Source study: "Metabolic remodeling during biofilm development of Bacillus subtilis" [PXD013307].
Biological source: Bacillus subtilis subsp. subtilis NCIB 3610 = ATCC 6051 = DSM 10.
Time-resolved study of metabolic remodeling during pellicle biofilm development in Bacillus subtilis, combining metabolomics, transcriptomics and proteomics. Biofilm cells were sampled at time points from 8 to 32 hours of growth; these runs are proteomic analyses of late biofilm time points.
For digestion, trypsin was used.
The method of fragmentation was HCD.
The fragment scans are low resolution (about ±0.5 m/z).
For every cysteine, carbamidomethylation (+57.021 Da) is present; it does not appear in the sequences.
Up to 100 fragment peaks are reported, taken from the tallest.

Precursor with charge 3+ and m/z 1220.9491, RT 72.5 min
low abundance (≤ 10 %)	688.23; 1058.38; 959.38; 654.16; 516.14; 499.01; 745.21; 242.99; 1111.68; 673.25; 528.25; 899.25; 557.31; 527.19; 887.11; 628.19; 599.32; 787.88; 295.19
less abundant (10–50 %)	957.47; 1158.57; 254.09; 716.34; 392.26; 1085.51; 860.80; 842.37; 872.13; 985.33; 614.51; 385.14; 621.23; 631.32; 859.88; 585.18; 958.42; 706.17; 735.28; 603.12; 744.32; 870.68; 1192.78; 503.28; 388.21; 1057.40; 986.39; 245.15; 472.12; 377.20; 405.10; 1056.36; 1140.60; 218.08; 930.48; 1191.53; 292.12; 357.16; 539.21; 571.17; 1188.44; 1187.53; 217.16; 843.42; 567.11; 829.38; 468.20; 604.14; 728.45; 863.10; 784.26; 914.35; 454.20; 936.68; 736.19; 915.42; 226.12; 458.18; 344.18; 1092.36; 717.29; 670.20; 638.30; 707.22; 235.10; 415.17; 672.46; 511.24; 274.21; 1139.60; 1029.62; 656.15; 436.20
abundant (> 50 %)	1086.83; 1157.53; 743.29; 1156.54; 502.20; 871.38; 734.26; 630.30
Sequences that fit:
#1 SM(+15.99)GITDLPGGFVLTGGQAAMPGVMSLAQDVLQNNVR | 99%
PTMs: oxidation on M2 | Formula: C156H258N44O51S3 | Monoisotopic mass: 3659.8110 Da | Matched intensity: 33% | Backbone bonds with an ion: 17 of 35 | Protein: Cell division protein FtsA (ftsA, P28264) | Protein's organism: Bacillus subtilis | Measured neutral mass: 3659.825 Da
Matched peaks: 743.29 [y6]; 1156.54 [y10]; 502.20 [y4]; 734.26 [b7]; 630.30 [y5]; 957.47 [y8]; 1085.51 [y9]; 842.37 [y7]; 621.23 [b6]; 631.32 [y5 iso1]; 859.88 [b18^2]; 958.42 [y8 iso1]; 735.28 [b7 iso1]; 744.32 [y6 iso1]; 503.28 [y4 iso1]; 388.21 [y3]; 405.10 [b4]; 1191.53 [b12]; 292.12 [b3]; 843.42 [y7 iso1]; 1092.36 [b11]; 235.10 [b2]; 274.21 [y2]